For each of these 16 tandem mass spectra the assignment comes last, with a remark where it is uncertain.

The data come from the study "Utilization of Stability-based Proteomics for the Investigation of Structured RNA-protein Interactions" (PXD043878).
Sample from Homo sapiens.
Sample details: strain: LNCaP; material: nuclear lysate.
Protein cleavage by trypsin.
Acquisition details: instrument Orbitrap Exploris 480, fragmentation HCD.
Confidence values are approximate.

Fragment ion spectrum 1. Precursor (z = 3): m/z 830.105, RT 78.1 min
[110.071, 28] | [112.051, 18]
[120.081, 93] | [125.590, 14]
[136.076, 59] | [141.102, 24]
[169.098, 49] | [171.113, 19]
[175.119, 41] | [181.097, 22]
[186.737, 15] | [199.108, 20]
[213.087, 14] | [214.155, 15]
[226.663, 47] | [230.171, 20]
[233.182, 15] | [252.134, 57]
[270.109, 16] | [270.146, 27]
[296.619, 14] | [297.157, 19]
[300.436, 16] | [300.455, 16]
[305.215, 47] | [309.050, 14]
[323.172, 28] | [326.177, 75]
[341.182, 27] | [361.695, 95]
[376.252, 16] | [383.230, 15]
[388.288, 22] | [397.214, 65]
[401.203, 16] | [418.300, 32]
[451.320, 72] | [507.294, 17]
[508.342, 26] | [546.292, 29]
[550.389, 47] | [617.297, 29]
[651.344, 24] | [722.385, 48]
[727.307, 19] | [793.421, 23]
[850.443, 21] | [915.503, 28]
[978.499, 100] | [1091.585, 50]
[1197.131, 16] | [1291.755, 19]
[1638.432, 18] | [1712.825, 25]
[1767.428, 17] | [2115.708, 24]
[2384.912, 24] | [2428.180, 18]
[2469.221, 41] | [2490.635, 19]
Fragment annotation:
y4: 401.20
b1: 376.25
b3: 651.34
b4: 722.39
b5: 793.42
b6: 850.44
b7: 978.50
b8: 1091.59
y2-H2O: 171.11
cleaved tag: 305.22
Candidate: [TMTpro]-AM[Oxidation]QAAGQIPATALLPTMTPDGL, 90%

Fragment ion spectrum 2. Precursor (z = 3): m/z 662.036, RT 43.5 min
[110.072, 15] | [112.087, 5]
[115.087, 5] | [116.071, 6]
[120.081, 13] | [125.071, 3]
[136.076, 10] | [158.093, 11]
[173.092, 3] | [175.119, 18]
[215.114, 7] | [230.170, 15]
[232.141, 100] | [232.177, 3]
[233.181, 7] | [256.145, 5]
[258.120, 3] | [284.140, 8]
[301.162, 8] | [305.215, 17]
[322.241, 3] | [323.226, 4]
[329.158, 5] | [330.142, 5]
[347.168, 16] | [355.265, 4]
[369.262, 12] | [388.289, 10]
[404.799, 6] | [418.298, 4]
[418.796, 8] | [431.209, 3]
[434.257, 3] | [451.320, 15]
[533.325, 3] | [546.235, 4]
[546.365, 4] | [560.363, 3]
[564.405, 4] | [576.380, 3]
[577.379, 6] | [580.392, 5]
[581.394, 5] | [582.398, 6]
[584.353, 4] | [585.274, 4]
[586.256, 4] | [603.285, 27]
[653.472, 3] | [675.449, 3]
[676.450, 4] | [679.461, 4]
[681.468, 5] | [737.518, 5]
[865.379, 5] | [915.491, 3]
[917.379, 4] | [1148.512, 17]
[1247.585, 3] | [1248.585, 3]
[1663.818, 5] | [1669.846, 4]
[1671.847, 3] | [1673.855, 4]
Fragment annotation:
y1: 175.12
y2: 232.14
y3: 347.17
y5: 603.29
y7: 865.38
y9: 1148.51
y10: 1247.59
b1: 737.52
b1++: 369.26
b2++: 418.80
b4++: 560.36
y1-NH3: 158.09
y2-NH3: 215.11
y3-H2O: 329.16
y3-NH3: 330.14
y5-NH3: 586.26
int(PW-CO): 256.15
int(PW): 284.14
int(PWF): 431.21
int(PWFD): 546.24
immonium R-NH3: 112.09
immonium F: 120.08
cleaved tag: 305.22
y10 isotope: 1248.59
Candidate: [TMTpro]-K[TMTpro]VPWFDQQN[Deamidated]GR, 99%

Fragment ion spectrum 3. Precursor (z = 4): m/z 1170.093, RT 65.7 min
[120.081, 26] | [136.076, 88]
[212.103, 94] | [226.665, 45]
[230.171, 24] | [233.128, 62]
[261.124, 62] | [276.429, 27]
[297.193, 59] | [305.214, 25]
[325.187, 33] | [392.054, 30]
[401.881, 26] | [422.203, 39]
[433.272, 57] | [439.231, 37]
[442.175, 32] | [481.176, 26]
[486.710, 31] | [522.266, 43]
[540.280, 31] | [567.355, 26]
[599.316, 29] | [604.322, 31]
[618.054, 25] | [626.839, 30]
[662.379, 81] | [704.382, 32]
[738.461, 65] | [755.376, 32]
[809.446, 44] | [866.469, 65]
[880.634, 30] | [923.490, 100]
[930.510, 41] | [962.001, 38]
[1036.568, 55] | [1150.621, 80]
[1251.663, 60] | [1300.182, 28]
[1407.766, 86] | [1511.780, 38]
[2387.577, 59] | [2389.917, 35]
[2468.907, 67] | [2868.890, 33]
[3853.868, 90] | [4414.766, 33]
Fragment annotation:
y3: 738.46
y10: 1407.77
y10++: 704.38
y15++: 962.00
b1: 433.27
b3: 662.38
b4: 809.45
b5: 866.47
b6: 923.49
b7: 1036.57
b8: 1150.62
b9: 1251.66
b11: 1511.78
int(PGG): 212.10
int(PY-CO): 233.13
int(PY): 261.12
int(PGGL): 325.19
int(PGGLN): 439.23
int(PGGLNT): 540.28
immonium F: 120.08
immonium Y: 136.08
cleaved tag: 305.21
Candidate: [TMTpro]-QTQFGGLNTPYPGGLNTPYPGGMTPGLM[Oxidation]TPGTGELDMRK[TMTpro] as its M+1 isotope, 75%; else [TMTpro]-QTQFGGLNTPYPGGLN[Deamidated]TPYPGGMTPGLM[Oxidation]TPGTGELDMRK[TMTpro], 10%

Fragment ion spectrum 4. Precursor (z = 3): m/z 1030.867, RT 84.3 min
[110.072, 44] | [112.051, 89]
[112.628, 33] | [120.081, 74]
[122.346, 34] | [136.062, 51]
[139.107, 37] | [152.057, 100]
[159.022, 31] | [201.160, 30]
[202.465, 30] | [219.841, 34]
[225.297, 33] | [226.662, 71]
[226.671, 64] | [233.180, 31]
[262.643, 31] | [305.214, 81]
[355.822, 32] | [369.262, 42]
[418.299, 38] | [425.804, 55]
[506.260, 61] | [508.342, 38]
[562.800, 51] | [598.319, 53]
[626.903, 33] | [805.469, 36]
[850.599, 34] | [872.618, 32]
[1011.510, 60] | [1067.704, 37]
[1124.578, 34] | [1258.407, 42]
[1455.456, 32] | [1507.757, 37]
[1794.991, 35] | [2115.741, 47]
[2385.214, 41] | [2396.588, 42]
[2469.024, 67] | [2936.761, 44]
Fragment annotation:
b7: 1011.51
b8: 1124.58
y6-NH3++: 506.26
cleaved tag: 305.21
Candidate: [TMTpro]-YNTAADALAALVDAAASAPQ[Deamidated]M[Oxidation]DVSK[TMTpro] as its M+1 isotope, 50%

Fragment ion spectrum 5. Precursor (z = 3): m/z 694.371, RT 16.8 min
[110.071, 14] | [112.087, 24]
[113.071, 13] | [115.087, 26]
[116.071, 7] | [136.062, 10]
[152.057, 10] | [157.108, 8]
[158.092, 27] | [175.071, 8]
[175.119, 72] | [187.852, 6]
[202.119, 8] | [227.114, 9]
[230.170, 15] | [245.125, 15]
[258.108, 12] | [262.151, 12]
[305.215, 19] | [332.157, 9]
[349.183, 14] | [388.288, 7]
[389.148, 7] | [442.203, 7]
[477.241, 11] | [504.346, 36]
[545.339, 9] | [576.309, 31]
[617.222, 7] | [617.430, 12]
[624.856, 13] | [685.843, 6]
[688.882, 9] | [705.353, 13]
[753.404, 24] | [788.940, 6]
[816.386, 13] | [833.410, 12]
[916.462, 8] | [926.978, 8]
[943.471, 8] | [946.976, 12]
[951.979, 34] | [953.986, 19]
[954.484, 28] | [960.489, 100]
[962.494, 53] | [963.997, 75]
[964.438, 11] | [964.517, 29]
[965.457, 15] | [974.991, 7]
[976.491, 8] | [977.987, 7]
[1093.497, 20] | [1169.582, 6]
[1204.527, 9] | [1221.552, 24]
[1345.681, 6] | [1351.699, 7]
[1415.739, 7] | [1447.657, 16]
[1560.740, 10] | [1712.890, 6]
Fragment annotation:
y1: 175.12
y2: 262.15
y3: 349.18
y4: 477.24
y5: 576.31
y6: 705.35
y7: 833.41
y9: 1093.50
y10: 1221.55
b2: 504.35
b3: 617.43
b8++: 624.86
b9++: 688.88
b10++: 753.40
y1-H2O: 157.11
y1-NH3: 158.09
y2-NH3: 245.13
y3-NH3: 332.16
y7-NH3: 816.39
y10-NH3: 1204.53
y12-NH3: 1447.66
y13-NH3: 1560.74
int(QEM): 389.15
immonium R-NH3: 112.09
cleaved tag: 305.22
Candidate: [TMTpro]-KALSRQEMQEVQSSR, 98%

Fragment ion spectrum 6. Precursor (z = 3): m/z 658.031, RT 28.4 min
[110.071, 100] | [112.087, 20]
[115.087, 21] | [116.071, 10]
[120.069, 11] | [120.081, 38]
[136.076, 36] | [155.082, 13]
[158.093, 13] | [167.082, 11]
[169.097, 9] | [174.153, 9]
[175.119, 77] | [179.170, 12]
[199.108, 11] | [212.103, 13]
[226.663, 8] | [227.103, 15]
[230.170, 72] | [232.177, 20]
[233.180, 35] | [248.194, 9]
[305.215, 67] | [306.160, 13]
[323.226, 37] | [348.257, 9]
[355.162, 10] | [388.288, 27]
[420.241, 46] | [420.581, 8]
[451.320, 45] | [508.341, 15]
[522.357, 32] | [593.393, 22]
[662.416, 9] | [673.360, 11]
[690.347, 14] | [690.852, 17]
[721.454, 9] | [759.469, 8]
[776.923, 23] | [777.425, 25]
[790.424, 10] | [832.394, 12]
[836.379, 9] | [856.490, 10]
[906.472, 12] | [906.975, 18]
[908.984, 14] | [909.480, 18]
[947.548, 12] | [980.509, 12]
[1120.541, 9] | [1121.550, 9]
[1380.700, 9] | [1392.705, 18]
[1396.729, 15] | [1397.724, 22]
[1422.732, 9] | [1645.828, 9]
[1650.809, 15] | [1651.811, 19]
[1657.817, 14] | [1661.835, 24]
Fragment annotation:
y1: 451.32
y2: 522.36
y3: 593.39
y4: 721.45
y6: 947.55
y11++: 776.92
b1: 420.24
b9++: 690.35
b3-NH3: 673.36
b5-H2O: 906.47
int(PEQ): 355.16
immonium R-NH3: 112.09
immonium F: 120.08
cleaved tag: 305.22
b9++ isotope: 690.85
y11++ isotope: 777.43
Candidate: [TMTpro]-N[Deamidated]NRFSTPEQAAK[TMTpro], 99%

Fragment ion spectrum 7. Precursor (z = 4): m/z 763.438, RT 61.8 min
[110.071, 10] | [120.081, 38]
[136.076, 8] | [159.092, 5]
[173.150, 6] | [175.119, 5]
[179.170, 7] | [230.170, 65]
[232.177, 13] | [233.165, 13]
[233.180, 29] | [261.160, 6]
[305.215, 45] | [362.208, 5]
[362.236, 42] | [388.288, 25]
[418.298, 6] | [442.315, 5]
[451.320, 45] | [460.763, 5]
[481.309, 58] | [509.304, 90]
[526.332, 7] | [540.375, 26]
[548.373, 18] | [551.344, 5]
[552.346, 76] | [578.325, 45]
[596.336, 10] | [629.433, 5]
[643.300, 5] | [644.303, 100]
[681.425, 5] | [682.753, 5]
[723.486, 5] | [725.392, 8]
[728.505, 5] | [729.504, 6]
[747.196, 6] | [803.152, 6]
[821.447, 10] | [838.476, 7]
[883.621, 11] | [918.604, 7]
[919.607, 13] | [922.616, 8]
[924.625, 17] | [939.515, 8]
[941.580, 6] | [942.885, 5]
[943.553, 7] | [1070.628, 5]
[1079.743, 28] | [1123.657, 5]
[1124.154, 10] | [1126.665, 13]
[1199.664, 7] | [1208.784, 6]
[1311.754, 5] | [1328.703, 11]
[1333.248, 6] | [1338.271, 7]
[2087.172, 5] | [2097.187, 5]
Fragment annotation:
y1: 451.32
y2: 883.62
y2++: 442.32
y4: 1079.74
y4++: 540.38
y5: 1208.78
y9+++: 682.75
y12+++: 803.15
b1: 362.24
b2: 509.30
b3: 644.30
y8-NH3++: 941.58
a2: 481.31
int(FI-CO): 233.17
int(FI): 261.16
int(FIT): 362.21
int(PVK[TMTpro]): 629.43
int(TFK[TMTpro]): 681.43
immonium F: 120.08
cleaved tag: 305.22
Candidate: [TMTpro]-GFC[Dioxidation]FITFK[TMTpro]EEEPVK[TMTpro]K[TMTpro], 90%

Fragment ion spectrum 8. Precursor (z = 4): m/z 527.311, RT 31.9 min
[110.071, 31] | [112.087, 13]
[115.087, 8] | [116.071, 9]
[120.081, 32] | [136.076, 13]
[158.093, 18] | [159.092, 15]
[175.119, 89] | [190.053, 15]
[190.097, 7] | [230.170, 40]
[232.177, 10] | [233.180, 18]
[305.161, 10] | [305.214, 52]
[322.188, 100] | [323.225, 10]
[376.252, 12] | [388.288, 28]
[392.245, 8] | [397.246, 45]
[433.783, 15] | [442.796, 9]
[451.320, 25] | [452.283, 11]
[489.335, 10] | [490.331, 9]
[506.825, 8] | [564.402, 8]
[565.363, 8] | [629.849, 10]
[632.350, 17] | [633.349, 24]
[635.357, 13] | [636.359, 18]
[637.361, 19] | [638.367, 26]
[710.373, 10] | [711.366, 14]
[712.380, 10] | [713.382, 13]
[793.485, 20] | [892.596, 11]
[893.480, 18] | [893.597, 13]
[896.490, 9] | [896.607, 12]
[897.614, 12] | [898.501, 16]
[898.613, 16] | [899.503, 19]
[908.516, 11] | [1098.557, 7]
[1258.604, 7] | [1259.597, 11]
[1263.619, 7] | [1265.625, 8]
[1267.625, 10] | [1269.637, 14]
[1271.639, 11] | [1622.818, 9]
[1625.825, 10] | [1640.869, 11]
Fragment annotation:
y1: 175.12
y4: 793.49
y4++: 397.25
y5: 908.52
b1: 452.28
b2++: 442.80
b3++: 506.83
y1-NH3: 158.09
immonium R-NH3: 112.09
immonium F: 120.08
immonium W: 159.09
cleaved tag: 305.21
Candidate: [TMTpro]-FK[TMTpro]QWN[Deamidated]GK[TMTpro]ER, 99%

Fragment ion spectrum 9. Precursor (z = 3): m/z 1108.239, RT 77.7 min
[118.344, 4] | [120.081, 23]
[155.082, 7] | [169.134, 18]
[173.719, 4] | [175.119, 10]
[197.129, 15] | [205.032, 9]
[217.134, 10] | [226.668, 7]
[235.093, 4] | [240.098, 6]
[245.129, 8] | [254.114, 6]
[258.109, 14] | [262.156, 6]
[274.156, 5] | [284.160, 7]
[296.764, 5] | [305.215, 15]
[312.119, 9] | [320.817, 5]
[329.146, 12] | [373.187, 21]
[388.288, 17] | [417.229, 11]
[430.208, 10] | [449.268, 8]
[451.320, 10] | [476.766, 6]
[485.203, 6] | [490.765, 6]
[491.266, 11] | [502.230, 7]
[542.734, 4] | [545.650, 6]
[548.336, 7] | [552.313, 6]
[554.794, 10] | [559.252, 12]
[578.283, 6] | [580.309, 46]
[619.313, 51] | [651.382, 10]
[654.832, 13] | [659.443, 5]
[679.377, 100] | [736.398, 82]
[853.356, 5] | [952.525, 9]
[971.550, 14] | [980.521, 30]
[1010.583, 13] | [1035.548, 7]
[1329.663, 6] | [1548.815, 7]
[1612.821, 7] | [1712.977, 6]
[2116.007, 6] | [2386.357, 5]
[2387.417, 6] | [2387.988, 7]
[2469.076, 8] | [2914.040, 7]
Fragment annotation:
y2: 235.09
y5: 578.28
y6: 1010.58
y9: 1329.66
y12: 1612.82
b2: 449.27
b3: 580.31
b4: 679.38
b5: 736.40
b7: 980.52
y7-NH3++: 554.79
y12-CH4SO: 1548.82
a3: 552.31
a4: 651.38
a7: 952.53
int(GP): 155.08
int(PV-CO): 169.13
int(PV): 197.13
int(PF-CO): 217.13
int(QE-H2O): 240.10
int(PF): 245.13
int(QE): 258.11
int(PVS): 284.16
int(QEA): 329.15
int(PFQ): 373.19
int(GPFQ): 430.21
int(PFQE): 502.23
int(DK[TMTpro]): 548.34
immonium F: 120.08
cleaved tag: 305.22
Candidate: [TMTpro]-GSMVGPFQEAAFALPVSGM[Oxidation]DK[TMTpro]PVFTD, 90%

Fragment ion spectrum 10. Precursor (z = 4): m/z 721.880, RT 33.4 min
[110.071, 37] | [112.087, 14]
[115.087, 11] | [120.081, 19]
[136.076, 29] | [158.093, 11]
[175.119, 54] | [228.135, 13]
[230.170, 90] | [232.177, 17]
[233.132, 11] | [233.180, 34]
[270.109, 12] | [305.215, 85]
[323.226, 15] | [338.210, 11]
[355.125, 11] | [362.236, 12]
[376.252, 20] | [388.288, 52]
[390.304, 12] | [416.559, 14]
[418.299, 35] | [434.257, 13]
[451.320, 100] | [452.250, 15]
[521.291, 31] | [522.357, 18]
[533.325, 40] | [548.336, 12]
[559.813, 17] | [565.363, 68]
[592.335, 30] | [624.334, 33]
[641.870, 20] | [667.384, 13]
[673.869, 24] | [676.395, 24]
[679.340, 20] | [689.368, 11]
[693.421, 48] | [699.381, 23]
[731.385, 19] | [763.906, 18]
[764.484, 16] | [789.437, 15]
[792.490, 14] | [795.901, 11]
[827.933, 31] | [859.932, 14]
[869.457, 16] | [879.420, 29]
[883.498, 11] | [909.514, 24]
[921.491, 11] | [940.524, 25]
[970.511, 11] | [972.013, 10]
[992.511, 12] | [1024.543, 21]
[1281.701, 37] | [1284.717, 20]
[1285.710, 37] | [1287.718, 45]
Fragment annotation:
y1: 451.32
y2: 565.36
y3: 693.42
y4: 792.49
b4++: 559.81
b5++: 624.33
b6++: 673.87
b7++: 731.39
b8++: 795.90
b9++: 859.93
y2-NH3: 548.34
y3-NH3: 676.40
cleaved tag: 305.22
Candidate: [TMTpro]-M[Dioxidation]SMK[TMTpro]EVDEQM[Oxidation]LNVQNK[TMTpro], 55%; else [TMTpro]-MSM[Dioxidation]K[TMTpro]EVDEQM[Oxidation]LNVQNK[TMTpro], 35%

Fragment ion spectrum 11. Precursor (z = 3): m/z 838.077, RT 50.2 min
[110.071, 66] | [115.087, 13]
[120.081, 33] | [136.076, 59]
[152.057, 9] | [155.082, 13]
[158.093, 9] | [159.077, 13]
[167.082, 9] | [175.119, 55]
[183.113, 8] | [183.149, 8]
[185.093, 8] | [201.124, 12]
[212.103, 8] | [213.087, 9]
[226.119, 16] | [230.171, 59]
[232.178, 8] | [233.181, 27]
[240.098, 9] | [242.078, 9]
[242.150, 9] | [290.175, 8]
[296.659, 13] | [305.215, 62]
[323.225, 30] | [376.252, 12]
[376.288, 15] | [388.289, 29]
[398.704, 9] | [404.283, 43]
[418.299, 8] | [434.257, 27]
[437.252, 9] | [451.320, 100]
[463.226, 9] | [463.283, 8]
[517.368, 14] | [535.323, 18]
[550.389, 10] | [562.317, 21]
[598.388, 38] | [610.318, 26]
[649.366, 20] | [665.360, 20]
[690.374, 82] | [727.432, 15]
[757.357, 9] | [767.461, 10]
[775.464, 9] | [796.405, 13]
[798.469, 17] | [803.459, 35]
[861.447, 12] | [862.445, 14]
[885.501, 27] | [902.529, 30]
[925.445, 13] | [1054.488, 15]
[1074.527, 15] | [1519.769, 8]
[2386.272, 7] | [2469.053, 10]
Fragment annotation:
y1: 451.32
y2: 598.39
y3: 727.43
y4: 798.47
y5: 885.50
b1: 404.28
b2: 535.32
b3: 649.37
b4: 796.41
b5: 925.45
b6: 1054.49
b5-CH4SO: 861.45
a1: 376.29
immonium F: 120.08
cleaved tag: 305.22
b5-CH4SO isotope: 862.45
Candidate: [TMTpro]-VMNM[Oxidation]EESNNGSLSAEFK[TMTpro] as its M+1 isotope, 90%

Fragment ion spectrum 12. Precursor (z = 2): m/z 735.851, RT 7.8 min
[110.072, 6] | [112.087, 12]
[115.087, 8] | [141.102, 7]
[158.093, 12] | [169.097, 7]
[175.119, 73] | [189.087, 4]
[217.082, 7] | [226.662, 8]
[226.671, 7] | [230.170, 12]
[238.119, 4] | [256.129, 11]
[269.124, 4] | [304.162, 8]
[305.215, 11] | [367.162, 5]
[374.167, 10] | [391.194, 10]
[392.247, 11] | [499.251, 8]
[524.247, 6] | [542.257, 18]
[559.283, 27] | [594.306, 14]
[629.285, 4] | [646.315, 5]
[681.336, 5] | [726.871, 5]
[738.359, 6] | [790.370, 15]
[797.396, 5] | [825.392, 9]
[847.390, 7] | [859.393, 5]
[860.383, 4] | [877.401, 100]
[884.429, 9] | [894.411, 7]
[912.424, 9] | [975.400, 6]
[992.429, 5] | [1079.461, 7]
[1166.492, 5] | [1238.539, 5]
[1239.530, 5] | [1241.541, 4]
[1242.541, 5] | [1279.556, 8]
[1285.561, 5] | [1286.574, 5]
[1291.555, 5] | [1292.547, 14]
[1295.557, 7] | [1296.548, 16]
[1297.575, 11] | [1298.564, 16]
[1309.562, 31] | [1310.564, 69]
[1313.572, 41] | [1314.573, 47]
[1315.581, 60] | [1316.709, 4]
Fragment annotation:
y1: 175.12
y2: 304.16
y3: 391.19
y5: 559.28
y6: 646.32
y8: 790.37
y9: 877.40
y10: 992.43
y11: 1079.46
b1: 392.25
b3: 594.31
b4: 681.34
b5: 738.36
b6: 825.39
b7: 912.42
y1-NH3: 158.09
y3-NH3: 374.17
y5-NH3: 542.26
y6-NH3: 629.29
y9-H2O: 859.39
y9-NH3: 860.38
y10-NH3: 975.40
b7-H2O: 894.41
a6: 797.40
a7: 884.43
int(PA-CO): 141.10
int(PA): 169.10
int(SE-CO): 189.09
int(SE): 217.08
int(SPA-H2O): 238.12
int(SPA): 256.13
immonium R-NH3: 112.09
cleaved tag: 305.22
Candidate: [TMTpro]-SSDSGSSPASER, 99%

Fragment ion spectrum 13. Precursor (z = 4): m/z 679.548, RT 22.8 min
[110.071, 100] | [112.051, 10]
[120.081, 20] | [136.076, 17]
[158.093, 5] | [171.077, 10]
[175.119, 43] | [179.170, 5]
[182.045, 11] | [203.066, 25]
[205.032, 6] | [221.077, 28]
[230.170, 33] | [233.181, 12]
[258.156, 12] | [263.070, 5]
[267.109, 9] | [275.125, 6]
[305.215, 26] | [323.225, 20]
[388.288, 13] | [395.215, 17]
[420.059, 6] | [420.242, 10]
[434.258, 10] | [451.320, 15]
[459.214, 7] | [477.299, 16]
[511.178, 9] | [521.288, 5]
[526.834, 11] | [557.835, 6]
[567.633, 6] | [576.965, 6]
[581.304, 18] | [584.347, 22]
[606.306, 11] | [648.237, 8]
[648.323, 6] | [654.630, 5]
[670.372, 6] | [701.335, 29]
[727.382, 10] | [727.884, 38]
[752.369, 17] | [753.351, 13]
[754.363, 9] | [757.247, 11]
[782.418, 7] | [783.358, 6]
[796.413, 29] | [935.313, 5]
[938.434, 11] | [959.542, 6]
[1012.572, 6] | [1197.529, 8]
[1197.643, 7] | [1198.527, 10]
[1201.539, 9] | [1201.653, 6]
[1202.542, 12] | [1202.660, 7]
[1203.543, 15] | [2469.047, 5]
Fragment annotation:
y2: 221.08
b1: 434.26
b2: 521.29
b3++: 477.30
b4++: 526.83
b5++: 584.35
b7++: 670.37
b8++: 727.88
b9++: 796.41
b10+++: 576.97
b13+++: 701.34
y2-H2O: 203.07
int(HEED): 511.18
immonium H: 110.07
cleaved tag: 305.22
Candidate: [TMTpro]-ESK[TMTpro]VN[Deamidated]GDDHHEEDM[Oxidation]DMSD, 55%; else [TMTpro]-ESK[TMTpro]VN[Deamidated]GDDHHEEDMDM[Oxidation]SD, 45%

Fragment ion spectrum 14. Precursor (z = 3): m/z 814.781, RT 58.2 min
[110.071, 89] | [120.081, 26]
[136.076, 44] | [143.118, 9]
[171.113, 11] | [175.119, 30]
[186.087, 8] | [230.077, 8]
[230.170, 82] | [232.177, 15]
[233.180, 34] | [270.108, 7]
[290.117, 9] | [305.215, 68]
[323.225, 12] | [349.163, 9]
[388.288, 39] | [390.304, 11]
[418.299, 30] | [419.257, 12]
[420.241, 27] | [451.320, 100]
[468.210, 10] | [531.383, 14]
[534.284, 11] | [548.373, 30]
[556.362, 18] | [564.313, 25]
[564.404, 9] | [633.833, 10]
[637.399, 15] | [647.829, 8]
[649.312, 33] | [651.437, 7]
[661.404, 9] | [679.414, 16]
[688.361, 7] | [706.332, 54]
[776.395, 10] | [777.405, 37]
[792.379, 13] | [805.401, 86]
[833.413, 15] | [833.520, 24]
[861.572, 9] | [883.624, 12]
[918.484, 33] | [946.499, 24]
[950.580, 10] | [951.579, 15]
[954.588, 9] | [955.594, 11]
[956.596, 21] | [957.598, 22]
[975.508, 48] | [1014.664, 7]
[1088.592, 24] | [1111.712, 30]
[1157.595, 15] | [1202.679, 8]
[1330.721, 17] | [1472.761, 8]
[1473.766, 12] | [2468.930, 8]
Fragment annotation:
y1: 451.32
y2: 637.40
y4: 833.52
b3: 564.31
b5: 776.40
b6: 833.41
b7: 946.50
b9: 1157.60
b10++: 647.83
int(PN[Deamidated]G): 270.11
int(PNH): 349.16
immonium H: 110.07
cleaved tag: 305.22
Candidate: [TMTpro]-GMAPN[Deamidated]GLPNHIMAPVWK[TMTpro], 95%

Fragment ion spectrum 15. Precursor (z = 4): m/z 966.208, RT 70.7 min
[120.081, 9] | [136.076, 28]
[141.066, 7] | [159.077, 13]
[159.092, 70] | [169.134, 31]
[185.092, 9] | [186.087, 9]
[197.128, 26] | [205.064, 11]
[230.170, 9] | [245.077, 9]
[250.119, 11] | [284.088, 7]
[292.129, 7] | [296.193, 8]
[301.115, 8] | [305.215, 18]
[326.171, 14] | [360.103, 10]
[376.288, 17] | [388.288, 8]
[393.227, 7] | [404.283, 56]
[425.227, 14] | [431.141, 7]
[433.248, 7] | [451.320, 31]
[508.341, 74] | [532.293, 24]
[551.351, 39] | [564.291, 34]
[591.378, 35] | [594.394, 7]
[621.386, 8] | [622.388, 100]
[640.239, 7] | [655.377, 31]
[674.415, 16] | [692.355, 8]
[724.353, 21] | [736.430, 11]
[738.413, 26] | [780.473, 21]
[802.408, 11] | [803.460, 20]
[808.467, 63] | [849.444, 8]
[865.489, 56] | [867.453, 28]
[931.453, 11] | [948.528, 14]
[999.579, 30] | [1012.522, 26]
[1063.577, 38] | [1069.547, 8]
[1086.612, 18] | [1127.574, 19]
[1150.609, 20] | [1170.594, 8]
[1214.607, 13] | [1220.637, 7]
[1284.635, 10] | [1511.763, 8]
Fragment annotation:
y1: 451.32
y2: 508.34
y4: 802.41
y5: 931.45
y7: 1127.57
y7++: 564.29
y8: 1214.61
b1: 404.28
b2: 551.35
b3: 622.39
b4: 808.47
b5: 865.49
b6: 1012.52
b7: 1069.55
b8: 1170.59
b9: 1284.64
b6-CH4SO: 948.53
b9-CH4SO: 1220.64
b11-CH4SO: 1511.76
a1: 376.29
a3: 594.39
a4: 780.47
int(GT-H2O): 141.07
int(GT): 159.08
int(PV-CO): 169.13
int(SP): 185.09
int(GQ): 186.09
int(PV): 197.13
int(GM[Oxidation]): 205.06
int(DE): 245.08
int(YQ): 292.13
int(GQD): 301.12
int(PVE): 326.17
int(DED): 360.10
int(DEDA): 431.14
immonium F: 120.08
immonium Y: 136.08
immonium W: 159.09
cleaved tag: 305.22
Candidate: [TMTpro]-VFAWGM[Oxidation]GTNYQLGTGQDEDAWSPVEMM[Dioxidation]GK[TMTpro], 50%; else [TMTpro]-VFAWGM[Oxidation]GTNYQLGTGQDEDAWSPVEM[Dioxidation]MGK[TMTpro], 40%

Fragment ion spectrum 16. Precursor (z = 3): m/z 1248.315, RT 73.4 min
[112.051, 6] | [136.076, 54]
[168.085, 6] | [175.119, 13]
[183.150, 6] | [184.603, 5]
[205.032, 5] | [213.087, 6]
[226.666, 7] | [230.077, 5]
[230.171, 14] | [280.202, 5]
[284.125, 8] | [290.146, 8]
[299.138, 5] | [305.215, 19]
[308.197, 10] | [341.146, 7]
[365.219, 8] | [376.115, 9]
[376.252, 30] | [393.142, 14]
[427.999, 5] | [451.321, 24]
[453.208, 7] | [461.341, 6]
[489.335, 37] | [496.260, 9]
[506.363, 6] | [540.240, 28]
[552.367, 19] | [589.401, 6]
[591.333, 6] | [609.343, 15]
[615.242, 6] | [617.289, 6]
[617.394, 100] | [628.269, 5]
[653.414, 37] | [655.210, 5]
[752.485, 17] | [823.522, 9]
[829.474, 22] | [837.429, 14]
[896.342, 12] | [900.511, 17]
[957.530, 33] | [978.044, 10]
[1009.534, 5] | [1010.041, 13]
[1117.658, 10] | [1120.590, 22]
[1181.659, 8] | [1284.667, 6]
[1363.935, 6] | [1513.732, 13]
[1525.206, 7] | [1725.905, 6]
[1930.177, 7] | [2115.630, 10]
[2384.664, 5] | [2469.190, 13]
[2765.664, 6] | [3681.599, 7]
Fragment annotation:
y1: 451.32
y2: 552.37
y3: 653.41
y4: 752.49
y5: 823.52
y8: 1181.66
y8++: 591.33
y16++: 1009.53
b1: 376.25
b2: 489.34
b3: 617.39
b5: 829.47
b6: 900.51
b7: 957.53
b8: 1120.59
y8-CH4SO: 1117.66
a2: 461.34
a3: 589.40
int(PD): 213.09
int(PDA): 284.13
int(PPI): 308.20
int(QPD): 341.15
int(PPIG): 365.22
int(PPIGM): 496.26
int(PPIGML): 609.34
immonium Y: 136.08
cleaved tag: 305.22
Candidate: [TMTpro]-AIQPDAGYYN[Deamidated]DLVPPIGMLNNPM[Oxidation]NAVTTK[TMTpro], 75%; else [TMTpro]-AIQPDAGYYNDLVPPIGMLNNPM[Oxidation]NAVTTK[TMTpro] as its M+1 isotope, 5%; else [TMTpro]-AIQPDAGYYNDLVPPIGMLN[Deamidated]NPM[Oxidation]NAVTTK[TMTpro], 5%